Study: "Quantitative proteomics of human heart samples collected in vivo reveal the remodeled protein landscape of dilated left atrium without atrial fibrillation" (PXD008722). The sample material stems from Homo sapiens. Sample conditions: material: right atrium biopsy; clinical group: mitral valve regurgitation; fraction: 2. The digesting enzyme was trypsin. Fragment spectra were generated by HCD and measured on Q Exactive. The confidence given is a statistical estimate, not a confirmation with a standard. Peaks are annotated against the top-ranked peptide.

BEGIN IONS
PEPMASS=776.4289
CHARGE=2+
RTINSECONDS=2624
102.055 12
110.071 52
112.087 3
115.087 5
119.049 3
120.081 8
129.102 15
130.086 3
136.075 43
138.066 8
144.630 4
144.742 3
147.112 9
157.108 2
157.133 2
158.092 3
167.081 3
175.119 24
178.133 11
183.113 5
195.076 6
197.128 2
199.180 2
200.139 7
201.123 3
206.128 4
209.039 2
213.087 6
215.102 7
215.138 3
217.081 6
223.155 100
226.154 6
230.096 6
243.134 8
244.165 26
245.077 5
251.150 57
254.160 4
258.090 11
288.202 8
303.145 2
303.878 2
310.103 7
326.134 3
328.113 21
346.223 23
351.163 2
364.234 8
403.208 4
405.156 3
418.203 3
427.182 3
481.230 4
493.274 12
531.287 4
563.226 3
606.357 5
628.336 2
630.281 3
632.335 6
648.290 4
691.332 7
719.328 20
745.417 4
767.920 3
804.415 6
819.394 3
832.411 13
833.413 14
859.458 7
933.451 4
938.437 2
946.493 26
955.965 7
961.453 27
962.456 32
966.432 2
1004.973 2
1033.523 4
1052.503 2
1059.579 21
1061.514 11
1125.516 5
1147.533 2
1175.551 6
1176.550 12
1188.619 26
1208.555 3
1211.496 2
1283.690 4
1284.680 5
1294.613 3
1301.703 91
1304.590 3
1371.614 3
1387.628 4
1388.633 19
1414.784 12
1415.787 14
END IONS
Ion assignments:
- a2, 223.155
- y11, 1301.703
- b2, 251.150
- imm(H), 110.071
- y10, 1188.619
- y8, 946.493
- y1, 175.119
- b3-H2O, 346.223
- y9, 1059.579
- y12 isotope, 1415.787
- imm(E), 102.055
- y12, 1414.784
- b4, 493.274
- LE internal, 243.134
- b3, 364.234
- y7, 859.458
- y5, 632.335
- LS-H2O internal, 183.113
- b5, 606.357
- y11-NH3, 1284.680
- y6, 745.417
- y11-H2O, 1283.690
- y4, 531.287
- y3, 418.203
- imm(R-NH3), 112.087
- LT internal, 215.138
- y1-NH3, 158.092
- LS internal, 201.123
- y1-H2O, 157.108
- LT-H2O internal, 197.128
Top candidate: HILELSNLTIQDR (0.99)
Formula: C67H114N20O22
Precursor mass error: +1.0 ppm
Share of listed intensity explained: 52%
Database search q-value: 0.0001
Source protein: Titin (TTN, Q8WZ42)